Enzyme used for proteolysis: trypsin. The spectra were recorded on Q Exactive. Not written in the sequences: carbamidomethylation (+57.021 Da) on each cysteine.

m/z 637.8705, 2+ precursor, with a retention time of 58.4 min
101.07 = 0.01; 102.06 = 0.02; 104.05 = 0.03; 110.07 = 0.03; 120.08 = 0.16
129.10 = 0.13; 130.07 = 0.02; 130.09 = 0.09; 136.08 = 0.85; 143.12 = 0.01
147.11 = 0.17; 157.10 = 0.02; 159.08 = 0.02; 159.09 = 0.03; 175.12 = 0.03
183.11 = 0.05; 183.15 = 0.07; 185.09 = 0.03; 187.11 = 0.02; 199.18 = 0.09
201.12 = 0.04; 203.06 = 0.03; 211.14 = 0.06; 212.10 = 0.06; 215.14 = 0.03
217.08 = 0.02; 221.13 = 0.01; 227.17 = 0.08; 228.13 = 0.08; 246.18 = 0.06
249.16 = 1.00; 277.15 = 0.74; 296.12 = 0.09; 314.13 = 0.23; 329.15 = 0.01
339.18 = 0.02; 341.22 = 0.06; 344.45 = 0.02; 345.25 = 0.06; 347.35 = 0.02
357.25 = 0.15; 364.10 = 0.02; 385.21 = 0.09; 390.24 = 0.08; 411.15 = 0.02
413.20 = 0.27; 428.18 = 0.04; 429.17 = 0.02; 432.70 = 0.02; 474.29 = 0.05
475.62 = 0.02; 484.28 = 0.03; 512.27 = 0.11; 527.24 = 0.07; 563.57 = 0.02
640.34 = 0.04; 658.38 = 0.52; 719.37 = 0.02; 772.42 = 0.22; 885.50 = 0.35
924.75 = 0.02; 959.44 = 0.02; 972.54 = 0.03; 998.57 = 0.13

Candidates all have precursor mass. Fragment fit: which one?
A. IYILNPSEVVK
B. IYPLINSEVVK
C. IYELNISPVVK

Answer: A (IYILNPSEVVK).

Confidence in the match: 99%
Annotated peaks:
| m/z | ion |
|---|---|
| 102.06 | imm(E) |
| 129.10 | y1-H2O |
| 130.09 | y1-NH3 |
| 136.08 | imm(Y) |
| 147.11 | y1 |
| 157.10 | int PS-CO |
| 185.09 | int PS |
| 199.18 | int IL-CO |
| 212.10 | int NP |
| 217.08 | int SE |
| 227.17 | int IL |
| 228.13 | int LN |
| 246.18 | y2 |
| 249.16 | a2 |
| 277.15 | b2 |
| 296.12 | int PSE-H2O |
| 314.13 | int PSE |
| 341.22 | int ILN |
| 345.25 | y3 |
| 390.24 | b3 |
| 413.20 | int PSEV |
| 428.18 | int NPSE |
| 474.29 | y4 |
| 512.27 | int PSEVV |
| 658.38 | y6 |
| 772.42 | y7 |
| 885.50 | y8 |